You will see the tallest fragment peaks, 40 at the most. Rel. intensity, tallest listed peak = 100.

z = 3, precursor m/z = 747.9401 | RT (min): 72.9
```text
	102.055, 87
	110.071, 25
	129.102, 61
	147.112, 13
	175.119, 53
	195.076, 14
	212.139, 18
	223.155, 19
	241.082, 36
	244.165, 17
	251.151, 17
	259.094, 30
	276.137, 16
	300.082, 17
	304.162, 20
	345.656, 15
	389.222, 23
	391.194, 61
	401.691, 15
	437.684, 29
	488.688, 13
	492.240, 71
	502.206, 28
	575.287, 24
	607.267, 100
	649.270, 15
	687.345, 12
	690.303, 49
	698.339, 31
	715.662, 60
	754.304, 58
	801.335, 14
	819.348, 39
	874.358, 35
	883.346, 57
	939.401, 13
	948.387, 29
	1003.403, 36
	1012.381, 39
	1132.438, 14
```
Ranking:
#1 KM(+15.99)LGEDS(+79.97)DEEEEM(+15.99)DTSER | near certain
Elemental formula: C82H133N22O45PS2
Cleavages seen: 12 of 17
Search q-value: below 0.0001
Protein: Kanadaptin (SLC4A1AP, Q9BWU0)
Position in protein: 252-269
Species: Homo sapiens
Order not shown by the fragments: K1-M2, G4-E5, S7-E10
Assigned peaks:
```text
	102.055, 87 <imm(E)>
	110.071, 25 <?>
	129.102, 61 <?>
	147.112, 13 <?>
	175.119, 53 <y1>
	195.076, 14 <?>
	212.139, 18 <b2-64>
	223.155, 19 <?>
	241.082, 36 <EE-18 internal>
	244.165, 17 <?>
	251.151, 17 <?>
	259.094, 30 <EE internal>
	276.137, 16 <b2>
	300.082, 17 <?>
	304.162, 20 <y2>
	345.656, 15 <b6^2>
	389.222, 23 <b3>
	391.194, 61 <y3>
	401.691, 15 <?>
	437.684, 29 <b8-98^2>
	488.688, 13 <?>
	492.240, 71 <y4>
	502.206, 28 <b9-98^2>
	575.287, 24 <b5>
	607.267, 100 <y5>
	649.270, 15 <?>
	687.345, 12 <?>
	690.303, 49 <y6-64>
	698.339, 31 <?>
	715.662, 60 <?>
	754.304, 58 <y6>
	801.335, 14 <?>
	819.348, 39 <y7-64>
	874.358, 35 <b8-98>
	883.346, 57 <y7>
	939.401, 13 <?>
	948.387, 29 <y8-64>
	1003.403, 36 <b9-98>
	1012.381, 39 <y8>
	1132.438, 14 <b10-98>
```

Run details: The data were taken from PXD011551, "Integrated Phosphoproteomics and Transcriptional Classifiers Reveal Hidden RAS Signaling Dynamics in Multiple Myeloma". organism=Homo sapiens. Sample details: health: multiple myeloma; strain: MM.1S; extract: phosphopeptide enrichment (Fe3+-IMAC). The sample was digested using trypsin. Data were collected with HCD fragmentation on Q Exactive Plus.